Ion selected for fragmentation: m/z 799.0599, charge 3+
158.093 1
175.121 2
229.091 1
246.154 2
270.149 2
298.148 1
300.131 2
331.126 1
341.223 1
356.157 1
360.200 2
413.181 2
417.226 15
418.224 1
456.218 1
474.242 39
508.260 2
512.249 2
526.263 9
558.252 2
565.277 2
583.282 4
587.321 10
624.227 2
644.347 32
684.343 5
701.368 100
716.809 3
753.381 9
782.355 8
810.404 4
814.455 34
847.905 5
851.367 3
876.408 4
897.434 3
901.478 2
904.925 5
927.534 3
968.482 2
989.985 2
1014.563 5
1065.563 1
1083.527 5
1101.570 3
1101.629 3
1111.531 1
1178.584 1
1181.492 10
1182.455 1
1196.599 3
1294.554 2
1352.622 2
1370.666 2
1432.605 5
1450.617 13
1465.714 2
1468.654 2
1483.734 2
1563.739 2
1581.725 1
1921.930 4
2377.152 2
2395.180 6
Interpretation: AGS[Phospho]TGGLGGLGSADLSSLLGGLGGNAR
P(correct): 0.60
Competing matches: AGST[Phospho]GGLGGLGSADLSSLLGGLGGNAR 0.35
These differ only in where the modification sits.
Precursor neutral mass: 2394.158 Da
Fragment matches, assuming the first: y_1 (175.121), y_2 (246.154), y_3 (360.200), y_4 (417.226), y_5 (474.242), y_6 (587.321), y_7 (644.347), y_8 (701.368), y_9 (814.455), y_10 (927.534), y_11 (1014.563), b_7 (624.227), b_10 (851.367), b_14 (1181.492), b_15 (1294.554), b_17 (1468.654), b_18 (1581.725), b_22 (1921.930), y_1-NH3 (158.093), y_8-NH3 (684.343), b_5-H3PO4 (356.157), b_6-H3PO4 (413.181), b_7-H3PO4 (526.263), b_8-H3PO4 (583.282), b_10-H3PO4 (753.381), b_11-H3PO4 (810.404), b_12-H3PO4 (897.434), b_13-H3PO4 (968.482), b_14-H3PO4 (1083.527), b_15-H3PO4 (1196.599), b_17-H3PO4 (1370.666), b_17-H2O (1450.617), b_18-H3PO4 (1483.734), int. GGN (229.091), int. GGNA (300.131), int. GSAD (331.126)

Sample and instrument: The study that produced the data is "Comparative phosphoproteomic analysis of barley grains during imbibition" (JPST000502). The sample: organism: Hordeum vulgare; strain: Golden Promise; material: embryo; extract: phosphopeptide enrichment (HAMMOC, titania). Protease used: trypsin. Instrument = TripleTOF 5600.